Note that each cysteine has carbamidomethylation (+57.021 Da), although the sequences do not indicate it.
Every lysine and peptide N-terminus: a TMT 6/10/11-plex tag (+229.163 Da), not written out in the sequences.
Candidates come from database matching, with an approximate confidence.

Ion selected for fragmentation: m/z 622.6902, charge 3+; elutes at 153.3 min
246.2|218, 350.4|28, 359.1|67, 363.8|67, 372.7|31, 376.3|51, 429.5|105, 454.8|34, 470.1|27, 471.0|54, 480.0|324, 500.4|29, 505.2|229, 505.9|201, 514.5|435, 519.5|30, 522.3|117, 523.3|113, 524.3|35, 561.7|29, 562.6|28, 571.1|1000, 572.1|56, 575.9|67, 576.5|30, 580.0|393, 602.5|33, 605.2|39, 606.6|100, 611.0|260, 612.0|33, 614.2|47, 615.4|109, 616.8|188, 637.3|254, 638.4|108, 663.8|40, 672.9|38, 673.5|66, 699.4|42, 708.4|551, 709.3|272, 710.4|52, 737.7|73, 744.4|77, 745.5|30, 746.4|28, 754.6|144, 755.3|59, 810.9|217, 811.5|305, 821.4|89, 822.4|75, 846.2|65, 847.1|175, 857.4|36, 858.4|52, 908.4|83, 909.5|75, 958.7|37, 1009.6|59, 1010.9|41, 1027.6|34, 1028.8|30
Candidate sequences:
1. TQLTALTSLADYLAR (0.99)
Mods: only the fixed ones
Calculated mass: 1865.0461 Da
Precursor error: +1.4 ppm
Share of listed intensity explained: 65%
Bond coverage: 9 of 14
Protein match: DNA-dependent protein kinase catalytic subunit (PAPYR_1873, A0ABQ8UT79)
Position in protein: 1980-1994
Order not fixed by the main ion series: T1-A5, A14-R15
Ion assignments: b9-H2O^2 at 571.1 | y6 at 708.4 | b8-H2O^2 at 514.5 | b9^2 at 580.0 | b7^2 at 480.0 | y6+i at 709.3 | y5 at 637.3 | y9^2 or y4-NH3 at 505.2 | y2 at 246.2 | b13^2 at 810.9 | precursor-H2O^3 at 616.8 | b12^2 at 754.6 | y4 at 522.3 | b10^2 at 615.4 | y5+i at 638.4 | y7 at 821.4 | y8 at 908.4 | b5 at 744.4 | y3 at 359.1 | y9 at 1009.6 | b11^2 at 672.9 | b6 at 857.4 | y8^2 at 454.8

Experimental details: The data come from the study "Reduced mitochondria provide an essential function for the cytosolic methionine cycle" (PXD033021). This sample is of Paratrimastix pyriformis origin. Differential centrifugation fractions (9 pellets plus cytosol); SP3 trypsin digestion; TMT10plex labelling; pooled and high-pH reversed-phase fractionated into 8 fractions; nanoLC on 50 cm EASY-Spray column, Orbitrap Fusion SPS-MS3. The sample: material: cells; tmt channels: differential centrifugation subcellular fractions (LOPIT). Proteolysis was carried out with trypsin. Instrument: Orbitrap Fusion (fragmentation by CID). Expect fragment mass errors of up to 0.5 m/z.